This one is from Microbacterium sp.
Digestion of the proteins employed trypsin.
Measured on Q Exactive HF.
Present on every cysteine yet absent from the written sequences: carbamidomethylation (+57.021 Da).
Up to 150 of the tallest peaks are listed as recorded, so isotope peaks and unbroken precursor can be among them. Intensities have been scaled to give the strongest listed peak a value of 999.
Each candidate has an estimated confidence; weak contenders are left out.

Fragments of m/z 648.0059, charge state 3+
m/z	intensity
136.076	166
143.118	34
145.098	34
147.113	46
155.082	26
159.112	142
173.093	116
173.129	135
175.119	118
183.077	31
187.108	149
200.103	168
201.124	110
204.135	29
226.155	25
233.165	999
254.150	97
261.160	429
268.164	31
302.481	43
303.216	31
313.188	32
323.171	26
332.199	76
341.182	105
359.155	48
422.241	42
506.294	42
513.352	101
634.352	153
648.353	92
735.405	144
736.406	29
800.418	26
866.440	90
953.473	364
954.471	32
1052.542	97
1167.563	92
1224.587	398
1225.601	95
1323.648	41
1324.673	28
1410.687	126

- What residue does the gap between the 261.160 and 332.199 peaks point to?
  With a residue mass of 71.037, alanine (A) matches the gap of 71.039.

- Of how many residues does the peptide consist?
  20 residues in total.

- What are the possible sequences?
  FLATVSVGDVSMTGAGSSKK
Confidence: 99%

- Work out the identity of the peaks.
  147.113 [y1]; 506.294 [y5]; 634.352 [y7]; 735.405 [y8]; 866.440 [y9]; 953.473 [y10]; 1052.542 [y11]; 1167.563 [y12]; 1224.587 [y13]; 1323.648 [y14]; 1410.687 [y15]; 261.160 [b2]; 332.199 [b3]; 233.165 [a2]; 145.098 [internal AT-CO]; 155.082 [internal AT-H2O]; 159.112 [internal VS-CO]; 173.093 [internal AT]; 173.129 [internal TV-CO]; 187.108 [internal VS]; 201.124 [internal TV]; 359.155 [internal SVGD]; 736.406 [y8 iso1]; 954.471 [y10 iso1]; 1225.601 [y13 iso1]

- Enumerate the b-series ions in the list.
  b2 and b3.